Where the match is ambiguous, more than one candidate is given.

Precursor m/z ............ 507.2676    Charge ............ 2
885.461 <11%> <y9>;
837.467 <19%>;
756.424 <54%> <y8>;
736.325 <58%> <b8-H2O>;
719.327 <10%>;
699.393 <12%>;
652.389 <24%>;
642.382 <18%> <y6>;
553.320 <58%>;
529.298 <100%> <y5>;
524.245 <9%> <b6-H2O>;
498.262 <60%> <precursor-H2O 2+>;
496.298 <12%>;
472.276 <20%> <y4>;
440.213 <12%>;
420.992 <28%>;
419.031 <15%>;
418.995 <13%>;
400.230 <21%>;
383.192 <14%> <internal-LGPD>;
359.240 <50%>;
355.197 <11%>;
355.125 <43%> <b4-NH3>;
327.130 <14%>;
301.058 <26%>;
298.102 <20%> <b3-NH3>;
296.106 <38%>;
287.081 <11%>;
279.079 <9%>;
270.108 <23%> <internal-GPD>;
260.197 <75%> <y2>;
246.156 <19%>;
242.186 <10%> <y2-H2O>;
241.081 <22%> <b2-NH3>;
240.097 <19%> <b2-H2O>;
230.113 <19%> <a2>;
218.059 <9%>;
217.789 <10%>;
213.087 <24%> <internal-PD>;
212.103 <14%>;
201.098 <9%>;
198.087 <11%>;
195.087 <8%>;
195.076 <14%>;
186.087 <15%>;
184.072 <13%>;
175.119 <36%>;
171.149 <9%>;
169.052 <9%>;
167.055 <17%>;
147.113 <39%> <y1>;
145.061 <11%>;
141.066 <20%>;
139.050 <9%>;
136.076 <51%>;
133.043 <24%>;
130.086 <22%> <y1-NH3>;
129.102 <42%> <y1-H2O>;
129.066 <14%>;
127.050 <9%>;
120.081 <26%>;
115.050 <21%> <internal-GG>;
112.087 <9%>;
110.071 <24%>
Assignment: QEGGLGPDLK (high)
PTMs: none; Molecular formula: C43H72N12O16; Share of listed intensity explained: 48%; From protein: thioredoxin-dependent peroxiredoxin (A0A0F7SNG0); Organism: Phaffia rhodozyma

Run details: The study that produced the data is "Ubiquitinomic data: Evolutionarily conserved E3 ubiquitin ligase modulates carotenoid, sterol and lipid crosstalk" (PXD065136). The sample was sourced from Phaffia rhodozyma. Experimental condition: strain: CBS 6938; material: cells; time: 12 h culture; extract: K-ε-GG ubiquitin remnant peptide enrichment. The digest was prepared with trypsin. The mass spectrometer used was Q Exactive HF-X, with HCD as the fragmentation method.